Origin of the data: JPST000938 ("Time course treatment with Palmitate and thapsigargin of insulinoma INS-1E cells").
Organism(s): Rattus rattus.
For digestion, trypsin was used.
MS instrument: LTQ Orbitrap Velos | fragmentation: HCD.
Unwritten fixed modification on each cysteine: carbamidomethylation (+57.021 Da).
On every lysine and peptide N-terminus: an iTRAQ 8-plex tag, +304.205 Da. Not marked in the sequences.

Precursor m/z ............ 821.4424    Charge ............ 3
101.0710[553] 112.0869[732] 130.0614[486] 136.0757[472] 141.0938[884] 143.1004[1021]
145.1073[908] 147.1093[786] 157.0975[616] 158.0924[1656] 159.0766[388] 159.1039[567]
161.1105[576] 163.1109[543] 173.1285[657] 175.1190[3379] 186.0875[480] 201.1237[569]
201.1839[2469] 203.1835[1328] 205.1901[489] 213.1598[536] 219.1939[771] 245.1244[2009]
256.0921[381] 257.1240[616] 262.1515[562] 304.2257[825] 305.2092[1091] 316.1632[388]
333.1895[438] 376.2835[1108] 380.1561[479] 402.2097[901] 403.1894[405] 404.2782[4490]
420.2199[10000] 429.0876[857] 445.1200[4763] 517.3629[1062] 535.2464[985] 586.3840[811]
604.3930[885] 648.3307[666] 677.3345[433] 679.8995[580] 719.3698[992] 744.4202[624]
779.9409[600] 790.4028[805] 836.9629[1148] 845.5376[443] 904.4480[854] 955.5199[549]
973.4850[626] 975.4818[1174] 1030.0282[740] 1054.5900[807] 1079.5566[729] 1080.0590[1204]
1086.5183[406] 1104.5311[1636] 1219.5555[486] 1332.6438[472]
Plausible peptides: {"VLSLQERLDEANAALDSASR": 0.99}
Mods: only the fixed ones; Chemical formula: C96[13C]7H176N31[15N]O37; Precursor error: -1.0 ppm; Matched intensity: 66%; Bond coverage: 17 of 19; Neutral mass: 2461.305 Da
Peaks accounted for: 101.0710: immonium Q; 112.0869: immonium R-17; 158.0924: y(1)-17; 159.0766: int. SA; 173.1285: int. LS-28; 175.1190: y(1); 186.0875: int. AN; 201.1237: int. LS; 245.1244: y(2)-17; 257.1240: int. ANA; 262.1515: y(2); 305.2092: whole tag; 316.1632: y(3)-17; 333.1895: y(3); 376.2835: a(1); 402.2097: y(4)-18; 403.1894: y(4)-17; 404.2782: b(1); 420.2199: y(4); 517.3629: b(2); 535.2464: y(5); 586.3840: b(3)-18; 604.3930: b(3); 648.3307: y(6); 679.8995: b(9)^2; 719.3698: y(7); 744.4202: b(10)^2; 779.9409: b(11)^2; 790.4028: y(8); 836.9629: b(12)^2; 845.5376: b(5); 904.4480: y(9); 973.4850: y(18)^2; 975.4818: y(10); 1030.0282: y(19)^2; 1086.5183: y(11)-18; 1104.5311: y(11); 1219.5555: y(12); 1332.6438: y(13)